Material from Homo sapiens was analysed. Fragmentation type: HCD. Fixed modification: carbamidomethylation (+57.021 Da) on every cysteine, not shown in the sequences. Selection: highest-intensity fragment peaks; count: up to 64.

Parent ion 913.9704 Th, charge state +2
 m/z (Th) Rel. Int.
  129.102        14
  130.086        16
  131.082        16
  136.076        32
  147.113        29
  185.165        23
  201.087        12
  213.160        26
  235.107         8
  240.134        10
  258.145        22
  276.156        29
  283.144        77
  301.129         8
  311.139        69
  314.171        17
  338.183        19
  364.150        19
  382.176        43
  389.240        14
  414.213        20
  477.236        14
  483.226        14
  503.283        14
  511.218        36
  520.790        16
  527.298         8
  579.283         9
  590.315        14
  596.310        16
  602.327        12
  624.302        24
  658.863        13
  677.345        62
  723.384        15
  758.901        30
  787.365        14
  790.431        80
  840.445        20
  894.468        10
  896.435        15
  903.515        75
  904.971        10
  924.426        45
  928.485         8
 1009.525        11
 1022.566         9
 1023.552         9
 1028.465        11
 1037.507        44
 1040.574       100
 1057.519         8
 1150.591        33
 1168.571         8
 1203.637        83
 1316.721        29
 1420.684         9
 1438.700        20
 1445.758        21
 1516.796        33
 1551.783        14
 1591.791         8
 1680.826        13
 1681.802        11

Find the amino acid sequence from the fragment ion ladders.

The 2+ precursor ion, m/z 913.9704, has neutral mass 1825.926 Da.

y ions in order from the C-terminus, measured from water plus a proton (19.018):
y1 147.113: +128.095 = K
y2 276.156: +129.043 = E
y3 389.240: +113.084 = L/I
y4 503.283: +114.043 = N
y5 590.315: +87.032 = S
y6 677.345: +87.030 = S
y7 790.431: +113.086 = L/I
y8 903.515: +113.084 = L/I
y9 1040.574: +137.059 = H
y10 1203.637: +163.063 = Y
y11 1316.721: +113.084 = L/I
y12 1445.758: +129.037 = E
y13 1516.796: +71.038 = A
Gap from the last y ion to MH+: 310.14 = a gap that may be F + Y (this step gives no order)

b-ion ladder, read starting at the N-terminus, from a single proton (1.007):
b2 311.139: +310.132 = a gap that may be F + Y (this step gives no order)
b3 382.176: +71.037 = A
b4 511.218: +129.042 = E
b5 624.302: +113.084 = L/I
b6 787.365: +163.063 = Y
b7 924.426: +137.061 = H
b8 1037.507: +113.081 = L/I
b9 1150.591: +113.084 = L/I
b? 1438.700: +288.109 = a gap that may be C(+57.02) + K, or C(+57.02) + Q (this step gives no order)
b? 1551.783: +113.083 = L/I
b? 1680.826: +129.043 = E
Delta mass, final b ion to full peptide (MH+ minus water): 128.10 = K

Result: {310.132}AELYHLLSSNLEK, incomplete where a mass is shown. Any L could be I.

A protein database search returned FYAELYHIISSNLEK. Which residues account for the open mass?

310.132 Da is FY, whose residues add up to 310.132.
Whole peptide: calculated 1825.925 Da, measured 1825.926.

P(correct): 99%
Fragment ions: 147.113 = y1, 276.156 = y2, 389.240 = y3, 503.283 = y4, 590.315 = y5, 677.345 = y6, 790.431 = y7, 903.515 = y8, 1040.574 = y9, 520.790 = y9^2, 1203.637 = y10, 602.327 = y10^2, 1316.721 = y11, 658.863 = y11^2, 1445.758 = y12, 723.384 = y12^2, 1516.796 = y13, 758.901 = y13^2, 311.139 = b2, 382.176 = b3, 511.218 = b4, 624.302 = b5, 787.365 = b6, 924.426 = b7, 1037.507 = b8, 1150.591 = b9, 1438.700 = b12, 1551.783 = b13, 1680.826 = b14, 129.102 = y1-18, 130.086 = y1-17, 258.145 = y2-18, 1022.566 = y9-18, 1023.552 = y9-17, 1420.684 = b12-18, 283.144 = a2, 483.226 = a4, 596.310 = a5, 896.435 = a7, 904.971 = precursor-18^2, 201.087 = AE internal, 235.107 = YA internal, 301.129 = YH internal, 314.171 = AEL internal, 364.150 = YAE internal, 414.213 = LYH internal, 477.236 = YAEL internal, 527.298 = LYHI internal, 136.076 = imm(Y)